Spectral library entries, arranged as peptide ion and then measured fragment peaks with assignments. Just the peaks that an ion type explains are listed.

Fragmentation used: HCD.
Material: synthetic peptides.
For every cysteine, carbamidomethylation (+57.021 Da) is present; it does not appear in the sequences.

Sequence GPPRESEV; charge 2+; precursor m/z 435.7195
```
118.086 Th / 14 [y1]
127.087 Th / 46 [a2]
155.082 Th / 23 [b2]
217.082 Th / 2 [internal ES]
229.118 Th / 6 [y2-H2O]
358.681 Th / 1 [y6²⁺]
368.175 Th / 6 [b7-H2O²⁺]
377.180 Th / 12 [b7²⁺]
407.209 Th / 9 [y7²⁺]
408.235 Th / 2 [b4]
426.715 Th / 5 [p-H2O²⁺]
537.279 Th / 3 [b5]
596.314 Th / 1 [a6]
599.277 Th / 6 [internal PRESE]
606.298 Th / 1 [b6-H2O]
619.304 Th / 3 [y5]
624.310 Th / 6 [b6]
698.345 Th / 7 [y6-H2O]
716.357 Th / 100 [y6]
725.356 Th / 3 [a7]
735.338 Th / 1 [b7-H2O]
753.353 Th / 32 [b7]
```
Reliability: 0.99

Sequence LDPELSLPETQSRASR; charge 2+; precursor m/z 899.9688
```
102.055 Th / 2 [imm E]
175.120 Th / 6 [y1]
199.107 Th / 3 [internal PE-CO]
201.123 Th / 2 [a2]
227.102 Th / 12 [internal PE]
326.173 Th / 1 [b3]
333.189 Th / 2 [y3]
340.187 Th / 6 [internal PEL]
342.130 Th / 3 [internal DPE]
427.220 Th / 4 [a4]
455.213 Th / 3 [b4]
507.753 Th / 1 [y9-NH3²⁺]
516.263 Th / 5 [y9²⁺]
540.300 Th / 3 [a5]
568.294 Th / 1 [b5]
572.810 Th / 2 [y10²⁺]
616.326 Th / 2 [y11²⁺]
637.318 Th / 1 [b6-H2O]
655.330 Th / 1 [b6]
672.866 Th / 8 [y12²⁺]
687.354 Th / 1 [y6-NH3]
737.386 Th / 1 [y13²⁺]
768.399 Th / 2 [b7]
776.908 Th / 7 [y14-H2O²⁺]
777.408 Th / 8 [y14-NH3²⁺]
785.912 Th / 100 [y14²⁺]
788.408 Th / 1 [y7-NH3]
805.421 Th / 2 [y7]
891.447 Th / 2 [p-NH3²⁺]
1014.495 Th / 15 [y9-NH3]
1031.520 Th / 9 [y9]
1127.562 Th / 2 [y10-NH3]
1144.607 Th / 1 [y10]
1214.620 Th / 3 [y11-NH3]
1231.632 Th / 3 [y11]
1327.703 Th / 1 [y12-NH3]
```
Reliability: 0.99